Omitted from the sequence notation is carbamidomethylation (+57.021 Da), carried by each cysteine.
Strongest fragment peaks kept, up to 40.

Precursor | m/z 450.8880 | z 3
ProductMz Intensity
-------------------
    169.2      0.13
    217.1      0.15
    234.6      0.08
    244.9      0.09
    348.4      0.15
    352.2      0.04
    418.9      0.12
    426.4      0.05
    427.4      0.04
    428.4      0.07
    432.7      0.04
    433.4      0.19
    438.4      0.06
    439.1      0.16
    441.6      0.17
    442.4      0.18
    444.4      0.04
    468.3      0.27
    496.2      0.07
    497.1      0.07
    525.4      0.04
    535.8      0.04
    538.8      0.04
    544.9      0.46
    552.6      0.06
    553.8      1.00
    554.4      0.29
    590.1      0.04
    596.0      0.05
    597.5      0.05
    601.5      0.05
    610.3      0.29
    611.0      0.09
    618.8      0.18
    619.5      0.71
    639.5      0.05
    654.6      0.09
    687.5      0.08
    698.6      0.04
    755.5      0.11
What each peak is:
- a2, 217.1
- y4++, 234.6
- b2, 244.9
- y8-H2O++, 418.9
- b8-H2O++, 433.4
- b8++, 442.4
- y4, 468.3
- y9++, 496.2
- b4, 497.1
- y10-H2O++, 544.9
- y10++, 553.8
- y11-H2O++, 610.3
- y11++, 619.5
- y7, 755.5
Putative peptide: LMDHVGTEPSMK[Label:13C(6)], 99%
PTMs: a heavy SILAC label on K12 | Molecular formula: C50[13C]6H93N15O19S2 | Monoisotopic mass: 1349.6415 Da | Explained intensity: 64% | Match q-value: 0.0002 | Source protein: Dolichyl-diphosphooligosaccharide--protein glycosyltransferase subunit 2 (Rpn2, Q9DBG6)

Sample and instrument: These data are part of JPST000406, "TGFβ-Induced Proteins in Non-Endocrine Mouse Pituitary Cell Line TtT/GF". Species: Mus musculus. Conditions of this sample: strain: TtT/GF; material: cultured cells; silac mix: vehicle (light) and TGFβ (heavy); fraction: fraction 9. The proteins underwent trypsin digestion. Instrument of acquisition: LTQ Orbitrap. Fragment masses are of low resolution, good to about 0.5 m/z.